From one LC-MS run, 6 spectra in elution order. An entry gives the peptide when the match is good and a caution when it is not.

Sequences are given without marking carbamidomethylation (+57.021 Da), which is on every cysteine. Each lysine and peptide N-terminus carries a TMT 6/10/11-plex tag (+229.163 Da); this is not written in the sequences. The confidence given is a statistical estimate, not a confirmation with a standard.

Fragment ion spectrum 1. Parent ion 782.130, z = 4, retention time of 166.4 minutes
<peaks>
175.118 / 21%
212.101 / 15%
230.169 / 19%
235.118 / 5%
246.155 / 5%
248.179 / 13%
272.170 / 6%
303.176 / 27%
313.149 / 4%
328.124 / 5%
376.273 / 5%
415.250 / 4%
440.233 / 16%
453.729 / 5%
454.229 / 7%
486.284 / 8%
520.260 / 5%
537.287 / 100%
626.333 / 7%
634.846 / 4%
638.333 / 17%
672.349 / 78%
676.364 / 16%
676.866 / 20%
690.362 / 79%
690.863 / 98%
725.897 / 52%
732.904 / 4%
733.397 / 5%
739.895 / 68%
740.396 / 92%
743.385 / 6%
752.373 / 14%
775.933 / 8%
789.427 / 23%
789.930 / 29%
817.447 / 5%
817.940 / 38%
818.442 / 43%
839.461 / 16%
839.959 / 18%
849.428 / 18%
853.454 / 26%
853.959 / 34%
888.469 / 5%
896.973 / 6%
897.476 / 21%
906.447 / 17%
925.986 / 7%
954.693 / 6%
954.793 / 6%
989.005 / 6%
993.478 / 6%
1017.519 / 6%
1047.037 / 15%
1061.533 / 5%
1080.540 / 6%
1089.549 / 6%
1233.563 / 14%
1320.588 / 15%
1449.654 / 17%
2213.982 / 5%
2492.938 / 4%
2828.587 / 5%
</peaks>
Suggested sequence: GGAAADAPRPTGQVVGASGGS(ph)GSGPNTPHGAR isolated at M+2
Est. probability: 0.85
Close rivals: GGAAADAPRPTGQVVGASGGSGS(ph)GPNTPHGAR isolated at M+2, probability 0.15
Matched intensity: 79% | Backbone bonds with an ion: 21 of 31 | Stretches of unproven order: G1-A3, A5-D6, P8-G12, G19-G22
Explained peaks (best match):
<peaks>
175.118 / 21% y1
212.101 / 15% internal PN
230.169 / 19% intact tag
235.118 / 5% internal PH
246.155 / 5% y2
248.179 / 13% none
272.170 / 6% none
303.176 / 27% y3
313.149 / 4% internal PNT
328.124 / 5% none
376.273 / 5% none
415.250 / 4% b3
440.233 / 16% y4
453.729 / 5% y9(2+)
454.229 / 7% y9(2+) 13C
486.284 / 8% b4
520.260 / 5% y5-17
537.287 / 100% y5
626.333 / 7% b12(2+)
634.846 / 4% none
638.333 / 17% y6
672.349 / 78% b6
676.364 / 16% none
676.866 / 20% none
690.362 / 79% b13(2+)
690.863 / 98% b13(2+) 13C
725.897 / 52% none
732.904 / 4% none
733.397 / 5% none
739.895 / 68% b14(2+)
740.396 / 92% b14(2+) 13C
743.385 / 6% b7
752.373 / 14% y7
775.933 / 8% none
789.427 / 23% b15(2+)
789.930 / 29% b15(2+) 13C
817.447 / 5% none
817.940 / 38% b16(2+)
818.442 / 43% b16(2+) 13C
839.461 / 16% none
839.959 / 18% none
849.428 / 18% y8
853.454 / 26% b17(2+)
853.959 / 34% b17(2+) 13C
888.469 / 5% b18-17(2+)
896.973 / 6% b18(2+)
897.476 / 21% b18(2+) 13C
906.447 / 17% y9
925.986 / 7% none
954.693 / 6% none
954.793 / 6% none
989.005 / 6% none
993.478 / 6% y10
1017.519 / 6% none
1047.037 / 15% none
1061.533 / 5% none
1080.540 / 6% none
1089.549 / 6% none
1233.563 / 14% y14-98
1320.588 / 15% y15-98
1449.654 / 17% none
2213.982 / 5% none
2492.938 / 4% none
2828.587 / 5% none
</peaks>

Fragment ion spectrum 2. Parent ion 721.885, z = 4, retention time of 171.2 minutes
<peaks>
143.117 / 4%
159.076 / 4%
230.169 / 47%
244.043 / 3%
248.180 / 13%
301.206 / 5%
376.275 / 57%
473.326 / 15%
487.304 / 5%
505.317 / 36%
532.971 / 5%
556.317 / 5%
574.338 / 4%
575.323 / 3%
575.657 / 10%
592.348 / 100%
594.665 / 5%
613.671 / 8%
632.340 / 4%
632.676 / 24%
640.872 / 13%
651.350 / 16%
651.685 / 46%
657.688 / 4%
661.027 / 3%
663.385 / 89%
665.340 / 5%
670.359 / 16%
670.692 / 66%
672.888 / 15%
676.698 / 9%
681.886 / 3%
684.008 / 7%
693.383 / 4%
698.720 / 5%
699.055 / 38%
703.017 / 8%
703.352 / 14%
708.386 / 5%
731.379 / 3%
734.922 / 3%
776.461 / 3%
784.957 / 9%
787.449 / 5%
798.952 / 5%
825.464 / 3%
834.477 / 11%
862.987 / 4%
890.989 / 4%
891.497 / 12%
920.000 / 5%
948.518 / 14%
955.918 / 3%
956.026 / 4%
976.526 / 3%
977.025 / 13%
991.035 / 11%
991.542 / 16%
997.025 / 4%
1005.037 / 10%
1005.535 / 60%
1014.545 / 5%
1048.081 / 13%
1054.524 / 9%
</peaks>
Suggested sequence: AGGSRKPSQT(ph)GGAAGGGGGGLASEK isolated at M+2
Est. probability: 0.40
Close rivals: AGGSRKPS(ph)QTGGAAGGGGGGLASEK isolated at M+2, probability 0.30; AGGS(ph)RKPSQTGGAAGGGGGGLASEK isolated at M+2, probability 0.15
Explained peaks (best match):
<peaks>
143.117 / 4% none
159.076 / 4% none
230.169 / 47% intact tag
244.043 / 3% none
248.180 / 13% none
301.206 / 5% b1
376.275 / 57% y1
473.326 / 15% none
487.304 / 5% y2-18
505.317 / 36% y2
532.971 / 5% none
556.317 / 5% none
574.338 / 4% y3-18
575.323 / 3% y3-17
575.657 / 10% none
592.348 / 100% y3
594.665 / 5% none
613.671 / 8% none
632.340 / 4% none
632.676 / 24% none
640.872 / 13% none
651.350 / 16% none
651.685 / 46% none
657.688 / 4% none
661.027 / 3% none
663.385 / 89% y4
665.340 / 5% none
670.359 / 16% none
670.692 / 66% none
672.888 / 15% none
676.698 / 9% none
681.886 / 3% none
684.008 / 7% b19(3+)
693.383 / 4% none
698.720 / 5% none
699.055 / 38% none
703.017 / 8% b20(3+)
703.352 / 14% b20(3+) 13C
708.386 / 5% none
731.379 / 3% none
734.922 / 3% none
776.461 / 3% none
784.957 / 9% none
787.449 / 5% none
798.952 / 5% none
825.464 / 3% none
834.477 / 11% none
862.987 / 4% none
890.989 / 4% b16-98(2+)
891.497 / 12% b16-98(2+) 13C
920.000 / 5% none
948.518 / 14% none
955.918 / 3% none
956.026 / 4% none
976.526 / 3% b19-98(2+)
977.025 / 13% b19-98(2+) 13C
991.035 / 11% none
991.542 / 16% none
997.025 / 4% none
1005.037 / 10% b20-98(2+)
1005.535 / 60% b20-98(2+) 13C
1014.545 / 5% none
1048.081 / 13% none
1054.524 / 9% none
</peaks>

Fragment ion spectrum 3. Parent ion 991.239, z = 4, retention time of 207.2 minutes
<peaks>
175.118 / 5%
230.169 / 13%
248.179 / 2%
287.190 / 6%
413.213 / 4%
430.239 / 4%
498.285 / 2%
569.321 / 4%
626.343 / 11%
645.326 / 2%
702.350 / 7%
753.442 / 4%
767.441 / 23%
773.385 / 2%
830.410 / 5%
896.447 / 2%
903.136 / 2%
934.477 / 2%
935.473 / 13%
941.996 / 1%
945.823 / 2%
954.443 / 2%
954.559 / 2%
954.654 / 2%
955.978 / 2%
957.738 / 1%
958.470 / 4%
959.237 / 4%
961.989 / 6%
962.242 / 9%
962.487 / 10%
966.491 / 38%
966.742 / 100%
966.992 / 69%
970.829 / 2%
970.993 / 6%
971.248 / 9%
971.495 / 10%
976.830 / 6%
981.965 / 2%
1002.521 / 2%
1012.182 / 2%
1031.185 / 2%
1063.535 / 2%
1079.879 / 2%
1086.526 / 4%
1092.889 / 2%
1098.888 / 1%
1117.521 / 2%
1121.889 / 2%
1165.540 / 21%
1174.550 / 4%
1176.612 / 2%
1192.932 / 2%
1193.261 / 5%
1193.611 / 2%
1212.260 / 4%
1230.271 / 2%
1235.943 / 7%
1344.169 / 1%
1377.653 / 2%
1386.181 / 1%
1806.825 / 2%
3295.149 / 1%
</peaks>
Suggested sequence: GPGGAGPPDQLKPGSGS(ph)RPGTSSGYAGAGAGAGGSAPASR isolated at M+1
Est. probability: 0.50
Close rivals: GPGGAGPPDQLKPGS(ph)GSRPGTSSGYAGAGAGAGGSAPASR isolated at M+1, probability 0.45
Explained peaks (best match):
<peaks>
175.118 / 5% y1
230.169 / 13% intact tag
248.179 / 2% none
287.190 / 6% b1
413.213 / 4% y4-17
430.239 / 4% y4
498.285 / 2% b4
569.321 / 4% b5
626.343 / 11% b6
645.326 / 2% y7
702.350 / 7% y8
753.442 / 4% none
767.441 / 23% b12(2+)
773.385 / 2% y9
830.410 / 5% y10
896.447 / 2% none
903.136 / 2% none
934.477 / 2% none
935.473 / 13% b9
941.996 / 1% none
945.823 / 2% none
954.443 / 2% none
954.559 / 2% none
954.654 / 2% none
955.978 / 2% none
957.738 / 1% none
958.470 / 4% y12
959.237 / 4% none
961.989 / 6% none
962.242 / 9% none
962.487 / 10% none
966.491 / 38% p-98(4+)
966.742 / 100% p-98(4+) 13C
966.992 / 69% p-98(4+) 13C2
970.829 / 2% none
970.993 / 6% none
971.248 / 9% none
971.495 / 10% none
976.830 / 6% none
981.965 / 2% y23(2+)
1002.521 / 2% none
1012.182 / 2% none
1031.185 / 2% none
1063.535 / 2% b10
1079.879 / 2% none
1086.526 / 4% y14
1092.889 / 2% none
1098.888 / 1% none
1117.521 / 2% none
1121.889 / 2% none
1165.540 / 21% y28-98(2+)
1174.550 / 4% none
1176.612 / 2% b11
1192.932 / 2% none
1193.261 / 5% none
1193.611 / 2% none
1212.260 / 4% none
1230.271 / 2% none
1235.943 / 7% none
1344.169 / 1% y29-98(2+)
1377.653 / 2% y17
1386.181 / 1% none
1806.825 / 2% y22
3295.149 / 1% none
</peaks>

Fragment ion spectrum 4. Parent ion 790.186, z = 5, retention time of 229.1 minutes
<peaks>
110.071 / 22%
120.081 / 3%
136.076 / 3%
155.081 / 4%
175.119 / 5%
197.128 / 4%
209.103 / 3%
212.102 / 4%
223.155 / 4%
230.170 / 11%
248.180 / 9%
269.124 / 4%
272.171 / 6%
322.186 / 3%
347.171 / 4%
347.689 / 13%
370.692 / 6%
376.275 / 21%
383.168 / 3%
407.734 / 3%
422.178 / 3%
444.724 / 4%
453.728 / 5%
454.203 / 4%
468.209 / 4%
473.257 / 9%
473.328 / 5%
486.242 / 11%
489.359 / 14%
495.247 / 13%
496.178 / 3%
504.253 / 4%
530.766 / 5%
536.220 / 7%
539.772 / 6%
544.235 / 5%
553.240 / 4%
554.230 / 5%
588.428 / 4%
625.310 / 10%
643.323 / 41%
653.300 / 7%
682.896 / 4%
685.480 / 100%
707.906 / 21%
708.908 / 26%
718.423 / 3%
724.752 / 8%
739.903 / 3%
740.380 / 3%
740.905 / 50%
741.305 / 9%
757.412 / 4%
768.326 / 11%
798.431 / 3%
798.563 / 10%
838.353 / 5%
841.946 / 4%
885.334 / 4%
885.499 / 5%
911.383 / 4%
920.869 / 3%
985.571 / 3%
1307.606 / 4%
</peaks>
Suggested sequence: GADST(ph)PPSTALPGGGGGGGGVDSTSGSSADGDAHIPVIK isolated at M+2
Est. probability: 0.45
Close rivals: GADS(ph)TPPSTALPGGGGGGGGVDSTSGSSADGDAHIPVIK isolated at M+2, probability 0.40
Explained peaks (best match):
<peaks>
110.071 / 22% immonium H
120.081 / 3% none
136.076 / 3% none
155.081 / 4% internal PG
175.119 / 5% none
197.128 / 4% internal PV
209.103 / 3% internal AH
212.102 / 4% internal PGG
223.155 / 4% none
230.170 / 11% intact tag
248.180 / 9% none
269.124 / 4% internal PGGG
272.171 / 6% none
322.186 / 3% internal AHI
347.171 / 4% none
347.689 / 13% none
370.692 / 6% none
376.275 / 21% y1
383.168 / 3% internal PGGGGG
407.734 / 3% none
422.178 / 3% none
444.724 / 4% none
453.728 / 5% none
454.203 / 4% none
468.209 / 4% none
473.257 / 9% b3
473.328 / 5% none
486.242 / 11% none
489.359 / 14% y2
495.247 / 13% none
496.178 / 3% none
504.253 / 4% none
530.766 / 5% none
536.220 / 7% none
539.772 / 6% none
544.235 / 5% none
553.240 / 4% none
554.230 / 5% none
588.428 / 4% y3
625.310 / 10% none
643.323 / 41% b5-98
653.300 / 7% none
682.896 / 4% y11(2+)
685.480 / 100% y4
707.906 / 21% none
708.908 / 26% none
718.423 / 3% none
724.752 / 8% none
739.903 / 3% none
740.380 / 3% b6-98
740.905 / 50% none
741.305 / 9% b5
757.412 / 4% none
768.326 / 11% none
798.431 / 3% y14(2+)
798.563 / 10% y5
838.353 / 5% b6
841.946 / 4% y15(2+)
885.334 / 4% none
885.499 / 5% none
911.383 / 4% none
920.869 / 3% none
985.571 / 3% none
1307.606 / 4% b11
</peaks>

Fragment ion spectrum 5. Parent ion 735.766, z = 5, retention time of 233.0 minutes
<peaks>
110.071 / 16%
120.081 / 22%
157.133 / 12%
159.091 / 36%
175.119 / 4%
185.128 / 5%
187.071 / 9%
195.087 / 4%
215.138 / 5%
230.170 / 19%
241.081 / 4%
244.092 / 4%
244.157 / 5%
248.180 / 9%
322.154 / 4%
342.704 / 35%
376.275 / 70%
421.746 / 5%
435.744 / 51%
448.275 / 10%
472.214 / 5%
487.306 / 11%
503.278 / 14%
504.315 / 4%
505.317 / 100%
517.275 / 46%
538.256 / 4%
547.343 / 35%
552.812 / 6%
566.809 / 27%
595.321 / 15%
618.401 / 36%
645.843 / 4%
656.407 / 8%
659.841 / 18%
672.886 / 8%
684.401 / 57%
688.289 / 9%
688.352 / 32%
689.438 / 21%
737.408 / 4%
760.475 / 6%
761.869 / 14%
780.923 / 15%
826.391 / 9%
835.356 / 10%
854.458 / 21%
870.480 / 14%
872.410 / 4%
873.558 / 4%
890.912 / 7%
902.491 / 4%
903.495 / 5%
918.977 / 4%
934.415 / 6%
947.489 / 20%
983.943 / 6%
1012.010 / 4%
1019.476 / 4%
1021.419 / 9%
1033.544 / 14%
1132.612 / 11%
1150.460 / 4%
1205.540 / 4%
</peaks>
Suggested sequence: AFVHWYVGEGM(ox)EEGEFSEAREDLAALEK isolated at M+1
Est. probability: 0.99
Close rivals: none
Matched intensity: 88% | Backbone bonds with an ion: 23 of 27 | Stretches of unproven order: A1-F2, A19-D22
Explained peaks:
<peaks>
110.071 / 16% immonium H
120.081 / 22% immonium F
157.133 / 12% internal LA-28
159.091 / 36% immonium W
175.119 / 4% none
185.128 / 5% internal LA
187.071 / 9% internal GE
195.087 / 4% none
215.138 / 5% none
230.170 / 19% intact tag
241.081 / 4% none
244.092 / 4% internal GEG
244.157 / 5% y2-18(2+)
248.180 / 9% none
322.154 / 4% none
342.704 / 35% b4(2+)
376.275 / 70% y1
421.746 / 5% none
435.744 / 51% b5(2+)
448.275 / 10% b2
472.214 / 5% internal ARED
487.306 / 11% y2-18
503.278 / 14% none
504.315 / 4% none
505.317 / 100% y2
517.275 / 46% b6(2+)
538.256 / 4% none
547.343 / 35% b3
552.812 / 6% none
566.809 / 27% b7(2+)
595.321 / 15% b8(2+)
618.401 / 36% y3
645.843 / 4% none
656.407 / 8% a4
659.841 / 18% b9(2+)
672.886 / 8% y10(2+)
684.401 / 57% b4
688.289 / 9% none
688.352 / 32% b10(2+)
689.438 / 21% y4
737.408 / 4% y11(2+)
760.475 / 6% y5
761.869 / 14% b11(2+)
780.923 / 15% y12(2+)
826.391 / 9% b12(2+)
835.356 / 10% none
854.458 / 21% y13(2+)
870.480 / 14% b5
872.410 / 4% none
873.558 / 4% y6
890.912 / 7% b13(2+)
902.491 / 4% none
903.495 / 5% none
918.977 / 4% y14(2+)
934.415 / 6% b22(3+)
947.489 / 20% y15(2+)
983.943 / 6% b15(2+)
1012.010 / 4% y16(2+)
1019.476 / 4% b25(3+)
1021.419 / 9% none
1033.544 / 14% b6
1132.612 / 11% b7
1150.460 / 4% none
1205.540 / 4% none
</peaks>

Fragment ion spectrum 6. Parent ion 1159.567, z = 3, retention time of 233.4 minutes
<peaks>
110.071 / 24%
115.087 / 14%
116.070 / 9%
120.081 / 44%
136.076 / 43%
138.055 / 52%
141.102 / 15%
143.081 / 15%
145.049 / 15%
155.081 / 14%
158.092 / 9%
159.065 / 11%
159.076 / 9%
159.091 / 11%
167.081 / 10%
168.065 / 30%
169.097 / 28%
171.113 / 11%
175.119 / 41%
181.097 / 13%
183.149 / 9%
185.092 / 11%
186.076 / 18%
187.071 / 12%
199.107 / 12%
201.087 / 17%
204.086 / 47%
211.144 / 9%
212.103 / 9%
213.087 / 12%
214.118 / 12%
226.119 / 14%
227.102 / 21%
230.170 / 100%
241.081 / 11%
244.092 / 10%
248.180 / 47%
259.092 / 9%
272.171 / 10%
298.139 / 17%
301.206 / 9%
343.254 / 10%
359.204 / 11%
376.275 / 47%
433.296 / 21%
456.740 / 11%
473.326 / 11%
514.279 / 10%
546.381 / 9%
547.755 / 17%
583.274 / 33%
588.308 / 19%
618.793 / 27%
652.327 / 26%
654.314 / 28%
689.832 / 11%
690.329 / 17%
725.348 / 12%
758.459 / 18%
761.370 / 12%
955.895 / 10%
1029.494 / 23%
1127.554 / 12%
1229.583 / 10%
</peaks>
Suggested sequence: SQS(ph)PTAAAAAAAAAAAVAADGGLAAEPSAADSAAPSR isolated at M+2
Est. probability: 0.45
Close rivals: S(ph)QSPTAAAAAAAAAAAVAADGGLAAEPSAADSAAPSR isolated at M+2, probability 0.10; SQSPT(ph)AAAAAAAAAAAVAADGGLAAEPSAADSAAPSR isolated at M+2, probability 0.05
Explained peaks (best match):
<peaks>
110.071 / 24% none
115.087 / 14% none
116.070 / 9% none
120.081 / 44% none
136.076 / 43% none
138.055 / 52% none
141.102 / 15% none
143.081 / 15% none
145.049 / 15% none
155.081 / 14% none
158.092 / 9% y1-17
159.065 / 11% none
159.076 / 9% none
159.091 / 11% none
167.081 / 10% none
168.065 / 30% none
169.097 / 28% none
171.113 / 11% none
175.119 / 41% y1
181.097 / 13% none
183.149 / 9% none
185.092 / 11% none
186.076 / 18% none
187.071 / 12% none
199.107 / 12% none
201.087 / 17% none
204.086 / 47% none
211.144 / 9% none
212.103 / 9% none
213.087 / 12% none
214.118 / 12% none
226.119 / 14% none
227.102 / 21% none
230.170 / 100% intact tag
241.081 / 11% none
244.092 / 10% none
248.180 / 47% none
259.092 / 9% none
272.171 / 10% none
298.139 / 17% none
301.206 / 9% none
343.254 / 10% none
359.204 / 11% y3
376.275 / 47% none
433.296 / 21% none
456.740 / 11% none
473.326 / 11% none
514.279 / 10% b3-98
546.381 / 9% none
547.755 / 17% none
583.274 / 33% none
588.308 / 19% y6
618.793 / 27% none
652.327 / 26% none
654.314 / 28% none
689.832 / 11% none
690.329 / 17% none
725.348 / 12% none
758.459 / 18% none
761.370 / 12% none
955.895 / 10% none
1029.494 / 23% y11
1127.554 / 12% none
1229.583 / 10% y13
</peaks>

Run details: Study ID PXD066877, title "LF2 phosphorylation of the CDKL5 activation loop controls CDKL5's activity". The sample derives from Chlamydomonas reinhardtii. The study asks how the kinase CDKL5 (LF5) is activated by LF2 and how its loss changes cilia in Chlamydomonas. Purified flagella from wild type and lf5 mutant cells, along with CDKL5 mutant and rescued strains, were compared by TMT-labelled proteomics and phosphoproteomics. Each run holds a TMT mix of several strains. Cleaved with trypsin. Ions fragmented via HCD.